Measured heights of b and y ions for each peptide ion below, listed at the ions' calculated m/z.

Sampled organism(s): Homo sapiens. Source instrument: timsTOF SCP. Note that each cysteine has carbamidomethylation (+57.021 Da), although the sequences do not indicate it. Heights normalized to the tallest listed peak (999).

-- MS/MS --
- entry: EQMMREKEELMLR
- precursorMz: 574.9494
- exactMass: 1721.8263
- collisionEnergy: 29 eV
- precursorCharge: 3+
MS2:
288.203  229 (y_2) / 389.149  183 (b_3) / 419.243  279 (y_3) / 459.758  365 (y_7^2)
524.279  222 (y_8^2) / 531.739  402 (b_8^2) / 532.328  289 (y_4) / 602.329  289 (y_9^2)
661.370  368 (y_5) / 667.850  518 (y_10^2) / 733.370  999 (y_11^2) / 790.413  86 (y_6)
797.399  425 (y_12^2) / 918.508  33 (y_7)

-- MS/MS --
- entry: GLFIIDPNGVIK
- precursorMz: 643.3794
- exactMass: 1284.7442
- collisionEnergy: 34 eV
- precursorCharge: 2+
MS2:
260.197  290 (y_2) / 318.181  999 (b_3) / 416.287  361 (y_4) / 431.265  208 (b_4)
530.330  261 (y_5) / 544.349  277 (b_5) / 627.382  672 (y_6) / 742.409  630 (y_7)
855.493  472 (y_8) / 968.578  308 (y_9) / 1115.646  140 (y_10)

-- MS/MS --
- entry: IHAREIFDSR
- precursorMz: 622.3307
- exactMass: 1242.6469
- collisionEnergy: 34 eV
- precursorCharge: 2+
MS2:
251.150  62 (b_2) / 262.151  744 (y_2) / 377.178  558 (y_3) / 478.288  999 (b_4)
524.246  882 (y_4) / 607.331  827 (b_5) / 637.330  751 (y_5) / 766.373  992 (y_6)
867.484  303 (b_7) / 982.510  827 (b_8) / 1069.542  441 (b_9)

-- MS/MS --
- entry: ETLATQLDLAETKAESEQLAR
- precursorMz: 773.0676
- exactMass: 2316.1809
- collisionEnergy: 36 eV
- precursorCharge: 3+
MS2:
231.098  364 (b_2) / 344.182  497 (b_3) / 352.190  684 (y_6^2) / 359.240  276 (y_3)
415.219  563 (b_4) / 487.299  326 (y_4) / 516.266  430 (b_5) / 516.278  751 (y_9^2)
631.323  723 (y_11^2) / 644.325  359 (b_6) / 666.841  618 (y_12^2) / 703.373  155 (y_6)
723.383  320 (y_13^2) / 743.393  326 (b_14^2) / 757.409  210 (b_7) / 780.897  795 (y_14^2)
832.416  270 (y_7) / 837.439  696 (y_15^2) / 872.436  193 (b_8) / 901.468  447 (y_16^2)
903.453  292 (y_8) / 951.992  999 (y_17^2) / 987.511  629 (y_18^2) / 1031.548  464 (y_9)
1044.053  585 (y_19^2) / 1261.638  61 (y_11) / 1560.786  50 (y_14)

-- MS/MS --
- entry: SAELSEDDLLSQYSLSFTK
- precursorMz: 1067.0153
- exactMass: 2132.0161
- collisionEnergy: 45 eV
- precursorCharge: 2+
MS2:
395.229  920 (y_3) / 401.203  313 (b_4) / 482.261  999 (y_4) / 595.345  646 (y_5)
617.278  774 (b_6) / 682.377  509 (y_6) / 845.440  666 (y_7) / 847.332  450 (b_8)
1060.531  372 (y_9) / 1073.500  578 (b_10) / 1173.615  333 (y_10) / 1451.654  323 (b_13)

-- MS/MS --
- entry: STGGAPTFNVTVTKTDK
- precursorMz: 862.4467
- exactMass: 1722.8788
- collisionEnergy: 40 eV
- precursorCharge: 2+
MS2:
246.108  340 (b_3) / 262.140  304 (y_2) / 303.130  523 (b_4) / 363.187  35 (y_3)
374.167  570 (b_5) / 471.220  90 (b_6) / 491.282  390 (y_4) / 572.267  480 (b_7)
592.330  542 (y_5) / 691.398  511 (y_6) / 719.336  215 (b_8) / 792.446  999 (y_7)
833.379  183 (b_9) / 891.515  371 (y_8) / 932.447  152 (b_10) / 1005.557  433 (y_9)
1033.495  215 (b_11) / 1132.563  230 (b_12) / 1152.626  242 (y_10) / 1350.726  312 (y_12)
1361.706  90 (b_14) / 1535.806  172 (y_15)